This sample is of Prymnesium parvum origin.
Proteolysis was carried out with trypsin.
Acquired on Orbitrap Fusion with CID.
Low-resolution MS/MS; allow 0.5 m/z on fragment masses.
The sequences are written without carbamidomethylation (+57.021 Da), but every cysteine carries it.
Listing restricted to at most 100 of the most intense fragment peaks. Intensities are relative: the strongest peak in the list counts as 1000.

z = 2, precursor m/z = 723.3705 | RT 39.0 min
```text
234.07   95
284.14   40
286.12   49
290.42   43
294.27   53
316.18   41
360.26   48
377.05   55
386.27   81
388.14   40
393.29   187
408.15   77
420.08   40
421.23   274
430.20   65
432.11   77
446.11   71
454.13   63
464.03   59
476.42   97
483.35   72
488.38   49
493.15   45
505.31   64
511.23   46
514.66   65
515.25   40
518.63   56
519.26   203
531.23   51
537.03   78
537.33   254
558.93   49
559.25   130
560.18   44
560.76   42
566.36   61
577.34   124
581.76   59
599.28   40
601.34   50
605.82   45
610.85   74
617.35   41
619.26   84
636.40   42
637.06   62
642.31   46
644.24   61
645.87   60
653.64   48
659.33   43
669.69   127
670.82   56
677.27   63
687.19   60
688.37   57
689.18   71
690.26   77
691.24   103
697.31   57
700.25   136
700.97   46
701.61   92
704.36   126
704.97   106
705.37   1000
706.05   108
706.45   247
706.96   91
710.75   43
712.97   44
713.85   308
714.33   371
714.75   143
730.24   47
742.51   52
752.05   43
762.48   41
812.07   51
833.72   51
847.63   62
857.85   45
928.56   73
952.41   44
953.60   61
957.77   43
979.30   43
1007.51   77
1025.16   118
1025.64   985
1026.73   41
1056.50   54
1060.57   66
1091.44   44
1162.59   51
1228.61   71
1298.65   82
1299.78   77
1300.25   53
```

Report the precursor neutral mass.
The expression (m/z − 1.00728) × 2 evaluates to 1444.726 Da.

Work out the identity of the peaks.
b3 (284.14), y4 (386.27), a4 (393.29), b4 (421.23), b7 (704.36), p-H2O++ (714.33), y8 (742.51), y10 (928.56), y11-H2O (1007.51), y11 (1025.64), y11 13C (1026.73), b11 (1060.57), y12 (1162.59), b13 (1228.61)

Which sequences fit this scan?
[+42.0106]-VAAHPADTPASPAAK
Conf.: confident